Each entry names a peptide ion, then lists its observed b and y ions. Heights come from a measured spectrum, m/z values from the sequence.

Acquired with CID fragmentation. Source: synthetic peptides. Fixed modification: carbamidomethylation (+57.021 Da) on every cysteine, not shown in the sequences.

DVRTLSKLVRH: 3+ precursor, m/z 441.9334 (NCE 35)
156.077[0.115] "y1"
262.669[0.462] "y4^2"
312.178[0.154] "y2"
326.716[0.154] "y5^2"
370.232[0.346] "y6^2"
371.204[0.154] "b3"
400.735[0.077] "b7^2"
411.246[0.962] "y3"
426.774[0.154] "y7^2"
457.277[0.308] "b8^2"
472.251[0.077] "b4"
477.298[0.038] "y8^2"
506.811[0.077] "b9^2"
524.330[1.000] "y4"
555.349[0.115] "y9^2"
584.862[0.500] "b10^2"
585.336[0.769] "b5"
652.425[0.077] "y5"
672.367[0.462] "b6"
739.457[0.077] "y6"
800.462[0.231] "b7"

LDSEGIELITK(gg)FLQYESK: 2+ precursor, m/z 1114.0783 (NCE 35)
363.187[0.050] "y3"
502.214[0.040] "b5"
526.251[0.290] "y4"
615.298[0.060] "b6"
629.327[0.060] "y9^2"
654.309[0.210] "y5"
742.411[0.070] "y11^2"
744.341[0.120] "b7"
767.393[0.270] "y6"
806.933[0.020] "y12^2"
857.425[0.230] "b8"
863.475[0.010] "y13^2"
891.985[0.130] "y14^2"
914.462[0.600] "y7"
932.988[0.020] "b15^2"
956.507[0.040] "y15^2"
970.509[0.190] "b9"
1000.023[0.400] "y16^2"
1041.026[0.010] "b17^2"
1057.536[0.570] "y17^2"
1071.557[0.100] "b10"
1156.600[0.320] "y8"
1257.647[1.000] "y9"
1313.695[0.150] "b11"
1370.731[0.460] "y10"
1460.763[0.080] "b12"
1483.816[0.340] "y11"
1573.847[0.150] "b13"
1612.858[0.380] "y12"
1701.906[0.150] "b14"
1725.942[0.030] "y13"
1782.964[0.040] "y14"
1864.969[0.060] "b15"
1994.012[0.070] "b16"

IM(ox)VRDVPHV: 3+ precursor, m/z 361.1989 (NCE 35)
118.086[0.040] "y1"
255.145[0.030] "y2"
258.652[0.050] "b4^2"
261.127[0.070] "b2"
316.165[0.070] "b5^2"
352.198[0.310] "y3"
411.235[1.000] "y7^2"
414.226[0.050] "b7^2"
451.266[0.080] "y4"
482.755[0.370] "b8^2"
484.753[0.970] "y8^2"
566.293[0.020] "y5"
631.323[0.010] "b5"
730.392[0.030] "b6"

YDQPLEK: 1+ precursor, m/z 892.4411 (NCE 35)
276.155[0.036] "y2"
389.239[0.109] "y3"
407.156[0.073] "b3"
486.292[1.000] "y4"
504.209[0.036] "b4"
614.351[0.709] "y5"
617.293[0.127] "b5"
729.378[0.073] "y6"
746.336[0.309] "b6"

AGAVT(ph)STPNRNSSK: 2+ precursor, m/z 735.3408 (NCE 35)
234.145[0.020] "y2"
299.171[0.050] "b4"
321.177[0.040] "y3"
401.712[0.010] "y7^2"
435.220[0.070] "y4"
452.236[0.020] "y8^2"
480.185[0.020] "b5"
495.752[0.040] "y9^2"
518.235[0.010] "b10^2"
591.321[0.070] "y5"
635.793[0.070] "y11^2"
662.288[0.070] "b13^2"
668.265[1.000] "b7"
671.312[0.320] "y12^2"
699.822[0.070] "y13^2"
705.364[0.060] "y6"
802.417[0.630] "y7"
903.464[0.230] "y8"
990.496[0.600] "y9"
1035.462[0.050] "b10"
1149.505[0.050] "b11"
1171.510[0.060] "y10"
1236.537[0.020] "b12"
1323.569[0.020] "b13"
1341.616[0.020] "y12"

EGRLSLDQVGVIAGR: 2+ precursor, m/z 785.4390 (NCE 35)
303.178[0.030] "y3"
343.172[0.070] "b3"
416.262[0.070] "y4"
456.257[0.020] "b4"
514.298[0.020] "y10^2"
515.330[0.030] "y5"
528.278[0.020] "b10^2"
543.289[0.020] "b5"
572.352[0.150] "y6"
577.812[0.020] "b11^2"
656.373[0.040] "b6"
671.420[0.090] "y7"
692.407[0.050] "y13^2"
698.383[0.030] "b14^2"
720.918[1.000] "y14^2"
771.400[0.820] "b7"
799.478[0.970] "y8"
899.458[0.050] "b8"
914.505[0.170] "y9"
998.527[0.050] "b9"
1027.589[0.090] "y10"
1055.548[0.050] "b10"
1114.621[0.150] "y11"
1154.616[0.100] "b11"
1227.706[0.150] "y12"
1267.700[0.060] "b12"
1338.738[0.040] "b13"
1395.759[0.090] "b14"

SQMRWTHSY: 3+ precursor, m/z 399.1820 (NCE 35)
182.081[0.040] "y1"
216.098[0.120] "b2"
252.123[0.020] "b4^2"
269.113[0.050] "y2"
345.163[0.010] "b5^2"
425.204[0.050] "y6^2"
464.216[0.040] "b7^2"
490.724[1.000] "y7^2"
507.220[0.050] "y4"
554.753[0.070] "y8^2"

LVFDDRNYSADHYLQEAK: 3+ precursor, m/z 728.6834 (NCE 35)
213.160[0.020] "b2"
218.150[0.040] "y2"
347.193[0.020] "y3"
360.228[0.020] "b3"
373.695[0.020] "b6^2"
376.203[0.020] "y6^2"
444.732[0.180] "y7^2"
475.255[0.050] "b4"
502.246[0.040] "y8^2"
512.248[0.020] "b8^2"
537.764[0.080] "y9^2"
555.764[0.070] "b9^2"
581.280[0.080] "y10^2"
588.335[0.130] "y5"
590.282[0.390] "b5"
591.283[0.080] "b10^2"
648.796[0.040] "b11^2"
662.812[0.290] "y11^2"
717.326[0.270] "b12^2"
719.833[0.660] "y12^2"
746.383[0.050] "b6"
751.398[0.160] "y6"
797.884[0.240] "y13^2"
798.857[0.190] "b13^2"
855.400[0.310] "y14^2"
860.426[0.070] "b7"
888.457[0.160] "y7"
912.911[0.070] "y15^2"
919.429[0.140] "b15^2"
983.950[1.000] "b16^2"
986.445[0.920] "y16^2"
1003.484[0.060] "y8"
1019.469[0.290] "b17^2"
1023.489[0.050] "b8"
1035.979[0.040] "y17^2"
1074.521[0.030] "y9"
1110.521[0.050] "b9"
1161.553[0.020] "y10"
1181.559[0.070] "b10"
1296.585[0.170] "b11"

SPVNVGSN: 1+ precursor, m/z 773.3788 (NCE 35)
277.114[0.030] "y3"
284.160[0.050] "b3"
376.183[0.030] "y4"
398.203[0.300] "b4"
490.226[0.270] "y5"
497.272[1.000] "b5"
554.293[0.180] "b6"
589.294[0.100] "y6"
641.325[0.240] "b7"
686.347[0.060] "y7"

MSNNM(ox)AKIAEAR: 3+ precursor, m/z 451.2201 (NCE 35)
219.080[0.030] "b2"
246.156[0.090] "y2"
375.199[0.030] "y3"
379.730[0.020] "y7^2"
446.236[0.030] "y4"
510.269[0.040] "y9^2"
553.752[0.030] "b10^2"
559.320[0.070] "y5"
567.290[0.230] "y10^2"
610.806[1.000] "y11^2"
665.238[0.010] "b6"
793.333[0.010] "b7"

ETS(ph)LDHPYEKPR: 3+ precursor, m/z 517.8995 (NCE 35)
175.119[0.060] "y1"
200.637[0.020] "y3^2"
231.098[0.010] "b2"
265.158[0.020] "y4^2"
272.172[0.060] "y2"
346.690[0.020] "y5^2"
395.216[1.000] "y6^2"
398.096[0.030] "b3"
400.267[0.050] "y3"
463.746[0.570] "y7^2"
512.195[0.580] "b8^2"
521.259[0.350] "y8^2"
529.309[0.030] "y4"
577.801[0.270] "y9^2"
626.207[0.020] "b5"
661.300[0.080] "y10^2"
689.290[0.010] "b11^2"
692.373[0.020] "y5"
789.425[0.090] "y6"
860.319[0.040] "b7"